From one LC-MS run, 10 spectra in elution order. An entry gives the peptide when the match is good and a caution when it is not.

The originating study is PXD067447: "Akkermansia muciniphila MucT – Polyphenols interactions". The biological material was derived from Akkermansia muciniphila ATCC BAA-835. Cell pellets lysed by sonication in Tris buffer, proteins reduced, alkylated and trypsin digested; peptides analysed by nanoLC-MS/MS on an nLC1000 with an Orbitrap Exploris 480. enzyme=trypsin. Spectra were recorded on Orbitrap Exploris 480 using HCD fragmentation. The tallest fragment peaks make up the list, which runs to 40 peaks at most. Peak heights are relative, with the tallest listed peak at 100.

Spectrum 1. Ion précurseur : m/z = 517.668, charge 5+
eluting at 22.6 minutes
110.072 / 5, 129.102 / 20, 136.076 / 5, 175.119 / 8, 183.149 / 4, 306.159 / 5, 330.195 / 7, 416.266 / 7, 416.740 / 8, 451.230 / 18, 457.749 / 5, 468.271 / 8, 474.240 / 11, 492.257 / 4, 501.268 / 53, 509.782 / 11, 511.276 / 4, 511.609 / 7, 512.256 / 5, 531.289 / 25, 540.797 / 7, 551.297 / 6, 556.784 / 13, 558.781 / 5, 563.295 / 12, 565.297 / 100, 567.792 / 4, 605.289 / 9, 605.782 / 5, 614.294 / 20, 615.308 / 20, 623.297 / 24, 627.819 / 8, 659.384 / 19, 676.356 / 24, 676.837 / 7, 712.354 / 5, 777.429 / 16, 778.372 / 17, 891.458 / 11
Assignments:
| m/z | ion |
|---|---|
| 175.119 | y1 +R |
| 306.159 | y2 +M |
| 563.295 | y5 +GTV |
| 777.429 | y7 +TL |
| 457.749 | y8++ +H |
| 558.781 | y10++ +DS |
| 623.297 | y11++ +E |
| 501.268 | b8++ |
| 565.297 | b9++ +Q |
| 614.294 | y11-H2O++ |
| 492.257 | b8-H2O++ |
| 556.784 | b9-NH3++ |
| 110.072 | H immonium |
First choice: VVRNNRFDQPIEDSHTLGTVMR, 90%
Another precursor seems to contribute: TERLDYLKDQLR/3 at m/z 517.28, with y4 531.289, b5 615.308, y5 659.384, b6 778.372, b7 891.458

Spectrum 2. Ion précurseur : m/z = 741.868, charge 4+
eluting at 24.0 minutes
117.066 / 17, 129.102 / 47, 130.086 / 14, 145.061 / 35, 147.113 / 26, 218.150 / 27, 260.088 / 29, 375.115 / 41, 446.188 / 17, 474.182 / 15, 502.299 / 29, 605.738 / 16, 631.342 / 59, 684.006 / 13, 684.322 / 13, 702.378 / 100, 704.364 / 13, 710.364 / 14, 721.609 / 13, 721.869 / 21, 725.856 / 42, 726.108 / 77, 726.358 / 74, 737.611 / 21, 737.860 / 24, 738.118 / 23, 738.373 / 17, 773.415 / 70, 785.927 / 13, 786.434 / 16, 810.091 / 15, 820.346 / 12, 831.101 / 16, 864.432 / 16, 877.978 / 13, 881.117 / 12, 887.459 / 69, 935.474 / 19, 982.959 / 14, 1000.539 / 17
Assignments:
| m/z | ion |
|---|---|
| 147.113 | y1 +K |
| 218.150 | y2 +A |
| 502.299 | y5 +ANV |
| 631.342 | y6 +E |
| 702.378 | y7 +A |
| 773.415 | y8 +A |
| 887.459 | y9 +N |
| 1000.539 | y10 +L |
| 785.927 | y15++ |
| 831.101 | y23+++ |
| 145.061 | b2 +SG |
| 260.088 | b3 +D |
| 375.115 | b4 +D |
| 474.182 | b5 +V |
| 820.346 | b8 +M[Oxidation]KA |
| 605.738 | b11++ +M[Oxidation]QD |
| 982.959 | b18++ |
| 129.102 | y1-H2O |
| 130.086 | y1-NH3 |
| 117.066 | a2 |
| 446.188 | a5 |
| 737.611 | p-NH3++++ |
| 737.860 | p-NH3++++ iso1 |
| 738.118 | p-NH3++++ iso2 |
| 738.373 | p-NH3++++ iso3 |
| 786.434 | y15++ iso1 |
First choice: SGDDVM[Oxidation]KAM[Oxidation]QDALKNKEALNAAEANVAK, 99%

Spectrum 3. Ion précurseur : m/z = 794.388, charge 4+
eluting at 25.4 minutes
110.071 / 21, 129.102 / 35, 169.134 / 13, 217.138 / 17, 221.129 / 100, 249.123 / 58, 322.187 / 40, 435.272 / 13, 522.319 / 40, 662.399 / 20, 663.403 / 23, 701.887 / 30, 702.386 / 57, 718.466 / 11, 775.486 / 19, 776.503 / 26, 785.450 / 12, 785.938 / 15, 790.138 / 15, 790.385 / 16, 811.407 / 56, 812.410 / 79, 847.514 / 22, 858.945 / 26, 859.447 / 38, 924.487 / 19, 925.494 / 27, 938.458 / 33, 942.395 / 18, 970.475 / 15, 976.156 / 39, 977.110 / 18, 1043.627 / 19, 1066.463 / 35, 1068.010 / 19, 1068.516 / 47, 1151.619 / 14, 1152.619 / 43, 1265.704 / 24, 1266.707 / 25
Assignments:
| m/z | ion |
|---|---|
| 718.466 | y6 |
| 847.514 | y7 +E |
| 1043.627 | y9 +PV |
| 522.319 | y9++ |
| 938.458 | y25+++ |
| 976.156 | y26+++ +I |
| 249.123 | b2 +TF |
| 1066.463 | b19++ |
| 129.102 | y1-H2O |
| 924.487 | y16-NH3++ |
| 221.129 | a2 |
| 790.138 | p-NH3++++ |
| 110.071 | H immonium |
| 790.385 | p-NH3++++ iso1 |
First choice: TFICSEKEEDAGPTNHWADPVEMKAKLK, 60%
Another precursor seems to contribute: IAHLNLLPQGQPER/2 at m/z 793.45, with b3 322.187, b4 435.272, b6 662.399, b7 775.486, y7 811.407, y10 1151.619

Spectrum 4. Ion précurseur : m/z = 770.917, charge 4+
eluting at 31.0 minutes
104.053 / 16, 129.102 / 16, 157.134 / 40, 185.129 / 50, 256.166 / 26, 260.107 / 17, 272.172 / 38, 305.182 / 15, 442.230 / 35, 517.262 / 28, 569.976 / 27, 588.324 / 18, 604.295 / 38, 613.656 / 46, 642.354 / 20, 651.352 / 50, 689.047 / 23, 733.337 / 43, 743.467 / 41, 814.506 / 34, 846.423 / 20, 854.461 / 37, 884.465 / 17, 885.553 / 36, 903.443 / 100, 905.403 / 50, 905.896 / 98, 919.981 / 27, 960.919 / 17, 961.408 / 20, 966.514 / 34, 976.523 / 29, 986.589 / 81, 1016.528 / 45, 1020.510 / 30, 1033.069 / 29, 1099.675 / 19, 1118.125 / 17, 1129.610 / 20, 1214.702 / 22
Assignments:
| m/z | ion |
|---|---|
| 305.182 | y3 +GTK |
| 517.262 | y5 +PD |
| 604.295 | y6 +S |
| 733.337 | y7 +E |
| 846.423 | y8 +I |
| 903.443 | y9 +G |
| 1016.528 | y10 +L |
| 1129.610 | y11 +L |
| 185.129 | b2 +IA |
| 854.461 | b15++ |
| 569.976 | b15+++ |
| 919.981 | b16++ +M |
| 613.656 | b16+++ |
| 976.523 | b17++ +L |
| 651.352 | b17+++ |
| 1033.069 | b18++ +L |
| 689.047 | b18+++ |
| 1118.125 | b20++ +LG |
| 129.102 | y1-H2O |
| 157.134 | a2 |
| 104.053 | M immonium |
First choice: IASAIARKNKWMAEHMLLLGIESPDGTK, 90%
Another precursor seems to contribute: LAAADITAAPTVLSVK/2 at m/z 770.95, with b3 256.166, b5 442.230, y7 743.467, y8 814.506, y10 986.589, y11 1099.675, y12 1214.702

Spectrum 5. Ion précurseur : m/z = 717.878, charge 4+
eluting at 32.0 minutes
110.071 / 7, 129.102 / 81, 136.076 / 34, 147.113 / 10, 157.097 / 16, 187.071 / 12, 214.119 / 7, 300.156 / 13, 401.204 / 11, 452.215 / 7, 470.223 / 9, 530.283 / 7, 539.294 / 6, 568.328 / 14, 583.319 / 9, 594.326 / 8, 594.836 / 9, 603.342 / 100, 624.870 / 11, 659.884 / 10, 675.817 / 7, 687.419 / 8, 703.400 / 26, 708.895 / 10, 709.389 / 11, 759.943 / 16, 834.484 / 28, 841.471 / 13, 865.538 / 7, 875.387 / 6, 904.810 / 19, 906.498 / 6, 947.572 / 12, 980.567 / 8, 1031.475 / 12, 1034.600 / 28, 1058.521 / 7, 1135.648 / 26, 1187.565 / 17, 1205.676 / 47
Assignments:
| m/z | ion |
|---|---|
| 147.113 | y1 +K |
| 865.538 | y7 |
| 980.567 | y8 +D |
| 1205.676 | y10 +PQ |
| 603.342 | y10++ |
| 659.884 | y11++ +I |
| 703.400 | y12++ +S |
| 759.943 | y13++ +L |
| 841.471 | y14++ +Y |
| 904.810 | y24+++ |
| 157.097 | b2 +GV |
| 214.119 | b3 +G |
| 1058.521 | b11 |
| 1187.565 | b12 +E |
| 675.817 | b13++ +Y |
| 129.102 | a2 |
| 110.071 | H immonium |
| 136.076 | Y immonium |
First choice: GVGVNRPGCFAEYLSIPQDNVVRIHK, 90%

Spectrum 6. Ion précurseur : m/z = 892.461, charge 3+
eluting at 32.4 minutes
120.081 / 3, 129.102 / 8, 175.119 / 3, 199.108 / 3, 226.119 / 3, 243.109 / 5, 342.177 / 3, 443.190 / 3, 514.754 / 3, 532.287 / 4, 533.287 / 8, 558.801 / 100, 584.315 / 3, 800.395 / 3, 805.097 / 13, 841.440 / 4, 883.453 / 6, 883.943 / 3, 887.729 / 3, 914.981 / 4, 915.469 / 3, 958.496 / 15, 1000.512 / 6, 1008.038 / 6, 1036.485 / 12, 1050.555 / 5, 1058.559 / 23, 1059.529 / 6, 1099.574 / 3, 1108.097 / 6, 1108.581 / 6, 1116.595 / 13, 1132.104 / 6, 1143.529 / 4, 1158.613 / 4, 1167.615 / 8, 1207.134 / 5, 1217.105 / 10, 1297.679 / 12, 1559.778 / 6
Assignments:
| m/z | ion |
|---|---|
| 175.119 | y1 +R |
| 533.287 | y4 +QMV |
| 1116.595 | y9 |
| 558.801 | y9++ |
| 841.440 | y14++ |
| 914.981 | y15++ +F |
| 958.496 | y16++ +S |
| 1008.038 | y17++ +V |
| 1058.559 | y18++ +T |
| 1108.097 | y19++ +V |
| 1158.613 | y20++ +T |
| 1207.134 | y21++ +P |
| 805.097 | y21+++ |
| 1559.778 | b14 |
| 1099.574 | y9-NH3 |
| 443.190 | b4-H2O |
| 199.108 | int. PT |
| 584.315 | int. PRKSD |
| 120.081 | F immonium |
First choice: FDPTVTVSFHLTVDPRKSDQMVR, 99%

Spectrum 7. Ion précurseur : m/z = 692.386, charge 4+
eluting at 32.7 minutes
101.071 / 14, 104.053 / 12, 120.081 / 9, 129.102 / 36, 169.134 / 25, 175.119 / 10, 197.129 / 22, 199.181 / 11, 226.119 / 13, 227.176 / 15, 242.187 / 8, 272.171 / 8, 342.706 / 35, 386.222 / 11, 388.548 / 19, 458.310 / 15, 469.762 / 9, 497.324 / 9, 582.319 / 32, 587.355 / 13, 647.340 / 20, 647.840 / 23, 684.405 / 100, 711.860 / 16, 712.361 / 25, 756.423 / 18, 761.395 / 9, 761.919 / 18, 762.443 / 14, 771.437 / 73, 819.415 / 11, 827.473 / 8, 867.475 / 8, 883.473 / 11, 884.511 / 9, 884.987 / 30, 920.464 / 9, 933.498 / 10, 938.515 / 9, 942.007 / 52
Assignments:
| m/z | ion |
|---|---|
| 175.119 | y1 +R |
| 458.310 | y4 +IVA |
| 587.355 | y5 +E |
| 684.405 | y6 +P |
| 342.706 | y6++ |
| 771.437 | y7 +S |
| 386.222 | y7++ |
| 227.176 | b2 +IL |
| 827.473 | b16++ |
| 884.987 | b17++ +D |
| 942.007 | b18++ +N |
| 933.498 | b18-NH3++ |
| 199.181 | a2 |
| 242.187 | int. LK |
| 104.053 | M immonium |
First choice: ILLKLSGEALRSPGSMDNISPEIVAR, 90%

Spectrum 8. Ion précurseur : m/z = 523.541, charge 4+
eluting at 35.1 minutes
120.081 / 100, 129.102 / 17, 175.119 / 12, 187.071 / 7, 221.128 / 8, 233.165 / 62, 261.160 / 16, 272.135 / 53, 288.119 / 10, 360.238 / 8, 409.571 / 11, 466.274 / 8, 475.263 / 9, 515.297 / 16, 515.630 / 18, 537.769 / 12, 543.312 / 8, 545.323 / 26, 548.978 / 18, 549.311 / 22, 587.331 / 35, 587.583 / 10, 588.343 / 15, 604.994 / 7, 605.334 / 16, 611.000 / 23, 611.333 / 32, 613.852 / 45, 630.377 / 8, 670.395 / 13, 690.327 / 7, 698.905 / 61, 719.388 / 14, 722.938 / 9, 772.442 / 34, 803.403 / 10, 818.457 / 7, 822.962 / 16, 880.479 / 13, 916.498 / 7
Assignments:
| m/z | ion |
|---|---|
| 175.119 | y1 +R |
| 545.323 | y10++ |
| 613.852 | y11++ +H |
| 409.571 | y11+++ |
| 670.395 | y12++ +L |
| 698.905 | y13++ +G |
| 466.274 | y13+++ |
| 772.442 | y14++ +F |
| 515.297 | y14+++ |
| 822.962 | y15++ +T |
| 548.978 | y15+++ |
| 880.479 | y16++ +D |
| 611.000 | y17+++ +A |
| 261.160 | b2 +FL |
| 605.334 | y11-NH3++ |
| 233.165 | a2 |
| 187.071 | int. AD |
| 288.119 | int. ADT |
| 120.081 | F immonium |
| 515.630 | y14+++ iso1 |
| 549.311 | y15+++ iso1 |
| 611.333 | y17+++ iso1 |
First choice: FLADTFGLHSLSTGSLLRR, 99%

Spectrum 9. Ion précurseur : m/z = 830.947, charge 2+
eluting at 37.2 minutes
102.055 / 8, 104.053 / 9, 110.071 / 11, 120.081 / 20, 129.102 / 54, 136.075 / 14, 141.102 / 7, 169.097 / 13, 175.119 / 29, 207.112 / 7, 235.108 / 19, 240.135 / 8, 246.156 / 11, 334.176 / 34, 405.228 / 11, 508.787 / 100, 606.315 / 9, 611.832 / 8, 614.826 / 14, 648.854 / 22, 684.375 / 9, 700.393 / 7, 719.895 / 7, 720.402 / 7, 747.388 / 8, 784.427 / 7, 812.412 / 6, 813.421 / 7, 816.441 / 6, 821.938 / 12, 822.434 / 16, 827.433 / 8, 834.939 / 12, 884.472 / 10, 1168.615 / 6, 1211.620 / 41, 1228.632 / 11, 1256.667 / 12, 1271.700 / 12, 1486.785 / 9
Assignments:
| m/z | ion |
|---|---|
| 175.119 | y1 +R |
| 405.228 | y3 +VM |
| 747.388 | y7 |
| 508.787 | y9++ +LR |
| 614.826 | y11++ +PD |
| 235.108 | b2 +SF |
| 334.176 | b3 +V |
| 1256.667 | b12 |
| 1486.785 | b14 +VM |
| 1211.620 | y11-NH3 |
| 606.315 | y11-NH3++ |
| 207.112 | a2 |
| 821.938 | p-H2O++ |
| 822.434 | p-NH3++ |
| 102.055 | E immonium |
| 104.053 | M immonium |
| 120.081 | F immonium |
First choice: SFVVPDLRAAAEVMR, 99%

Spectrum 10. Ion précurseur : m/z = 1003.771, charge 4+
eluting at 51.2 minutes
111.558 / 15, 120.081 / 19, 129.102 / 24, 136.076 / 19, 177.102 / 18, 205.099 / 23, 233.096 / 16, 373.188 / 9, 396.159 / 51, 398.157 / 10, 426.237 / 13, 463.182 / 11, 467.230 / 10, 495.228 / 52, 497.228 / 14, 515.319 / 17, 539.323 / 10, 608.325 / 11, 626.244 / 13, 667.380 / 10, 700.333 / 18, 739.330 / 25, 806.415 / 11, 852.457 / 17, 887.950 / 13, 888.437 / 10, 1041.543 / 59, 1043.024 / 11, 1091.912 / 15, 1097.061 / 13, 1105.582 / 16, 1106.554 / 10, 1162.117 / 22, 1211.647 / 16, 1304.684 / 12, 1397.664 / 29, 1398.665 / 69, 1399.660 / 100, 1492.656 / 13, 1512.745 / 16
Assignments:
| m/z | ion |
|---|---|
| 1041.543 | y18++ |
| 1105.582 | y19++ +Q |
| 1162.117 | y20++ +L |
| 1211.647 | y21++ +V |
| 1091.912 | y29+++ |
| 205.099 | b2 +GF |
| 463.182 | b4 +EE |
| 626.244 | b5 +Y |
| 739.330 | b6 +L |
| 129.102 | y1-H2O |
| 1097.061 | y19-NH3++ |
| 177.102 | a2 |
| 373.188 | int. QPF |
| 426.237 | int. PTVQ |
| 539.323 | int. PTVQL |
| 667.380 | int. PTVQLQ |
| 120.081 | F immonium |
| 136.076 | Y immonium |
First choice: GFEEYLPTVQLQNAVLQPFQVTNTMNKFDVNVVTK, 60%